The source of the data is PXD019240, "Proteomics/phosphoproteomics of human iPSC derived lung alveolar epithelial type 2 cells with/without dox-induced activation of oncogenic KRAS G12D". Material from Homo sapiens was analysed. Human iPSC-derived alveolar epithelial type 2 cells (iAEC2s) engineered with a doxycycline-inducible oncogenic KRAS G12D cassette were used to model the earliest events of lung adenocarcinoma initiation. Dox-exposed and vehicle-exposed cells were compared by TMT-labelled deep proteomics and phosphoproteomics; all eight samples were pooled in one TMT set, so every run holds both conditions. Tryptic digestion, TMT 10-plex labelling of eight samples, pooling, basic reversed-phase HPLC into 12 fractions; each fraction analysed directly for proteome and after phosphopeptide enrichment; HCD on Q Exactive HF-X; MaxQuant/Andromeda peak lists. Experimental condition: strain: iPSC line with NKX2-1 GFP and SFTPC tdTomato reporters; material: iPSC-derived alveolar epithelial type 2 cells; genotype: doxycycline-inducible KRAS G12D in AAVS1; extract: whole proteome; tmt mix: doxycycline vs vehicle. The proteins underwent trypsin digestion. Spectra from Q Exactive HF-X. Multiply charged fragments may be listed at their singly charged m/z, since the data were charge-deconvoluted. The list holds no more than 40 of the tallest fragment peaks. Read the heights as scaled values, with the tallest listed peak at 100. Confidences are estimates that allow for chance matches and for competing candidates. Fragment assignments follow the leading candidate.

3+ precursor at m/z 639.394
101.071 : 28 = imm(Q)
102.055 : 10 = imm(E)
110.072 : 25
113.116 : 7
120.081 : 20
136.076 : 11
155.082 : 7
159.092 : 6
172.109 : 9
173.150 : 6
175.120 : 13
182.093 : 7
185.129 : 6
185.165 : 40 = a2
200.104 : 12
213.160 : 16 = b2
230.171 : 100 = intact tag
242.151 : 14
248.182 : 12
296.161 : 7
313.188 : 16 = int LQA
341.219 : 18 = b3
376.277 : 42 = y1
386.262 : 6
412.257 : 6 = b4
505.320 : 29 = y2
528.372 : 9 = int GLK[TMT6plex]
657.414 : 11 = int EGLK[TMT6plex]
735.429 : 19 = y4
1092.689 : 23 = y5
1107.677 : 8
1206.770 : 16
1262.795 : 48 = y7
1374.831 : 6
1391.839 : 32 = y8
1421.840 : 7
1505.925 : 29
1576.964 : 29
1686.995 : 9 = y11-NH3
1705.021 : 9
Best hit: VLQALEGLK[TMT6plex]MVEK[TMT6plex]
Chance of being right: 99%
Not ruled out: none in contention
Modified residues: a TMT 6/10/11-plex tag on K9 and a TMT 6/10/11-plex tag on K13
Chemical formula: C81[13C]8H156N18[15N]2O23S
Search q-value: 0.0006
Precursor neutral mass: 1915.160 Da